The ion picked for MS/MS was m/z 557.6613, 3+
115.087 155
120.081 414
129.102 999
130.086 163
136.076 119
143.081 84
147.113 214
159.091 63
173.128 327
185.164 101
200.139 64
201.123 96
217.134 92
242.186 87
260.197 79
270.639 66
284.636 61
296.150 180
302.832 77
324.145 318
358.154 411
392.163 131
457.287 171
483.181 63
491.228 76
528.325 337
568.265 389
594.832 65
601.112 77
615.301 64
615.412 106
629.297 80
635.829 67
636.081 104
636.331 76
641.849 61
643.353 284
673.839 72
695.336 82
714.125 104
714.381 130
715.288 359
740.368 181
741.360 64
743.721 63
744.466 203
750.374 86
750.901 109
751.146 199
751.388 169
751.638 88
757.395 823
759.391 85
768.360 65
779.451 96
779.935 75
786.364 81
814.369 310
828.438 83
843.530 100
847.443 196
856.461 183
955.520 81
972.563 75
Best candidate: IKELSQEVENLKLK, good
Modifications: none
Chemical formula: C74H131N19O24
Calculated monoisotopic mass: 1669.9614 Da
Matched intensity: 21%
Bond coverage: 8 of 13
Organism: Mus musculus
Precursor neutral mass: 1669.962 Da
Order not fixed by the main ion series: E3-Q6, N10-K12
Labelled peaks:
- 147.113: y1
- 260.197: y2
- 615.412: y5
- 744.466: y6
- 843.530: y7
- 972.563: y8
- 779.451: y13++
- 242.186: b2
- 828.438: b7
- 129.102: y1-H2O
- 130.086: y1-NH3
Probably co-isolated: HWPFM(+15.99)VVNDAGRPK/3 at m/z 557.28, with b2 324.145, y4 457.287, y5 528.325, b4 568.265, y6 643.353, y7 757.395, b6 814.369, y8 856.461

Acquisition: The analysed material came from Mus musculus. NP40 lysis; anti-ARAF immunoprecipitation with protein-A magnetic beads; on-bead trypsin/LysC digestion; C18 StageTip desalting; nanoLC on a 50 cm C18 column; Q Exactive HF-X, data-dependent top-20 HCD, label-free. Experimental condition: strain: NRAS-mutated mouse melanoma cells; material: cultured melanoma cells; medium: HAM F-12 with 10% fetal bovine serum; extract: anti-ARAF immunoprecipitation, on-bead tryptic digest. Peptides were produced with trypsin as the protease. The instrument in this experiment was Q Exactive HF-X; ions were fragmented by HCD.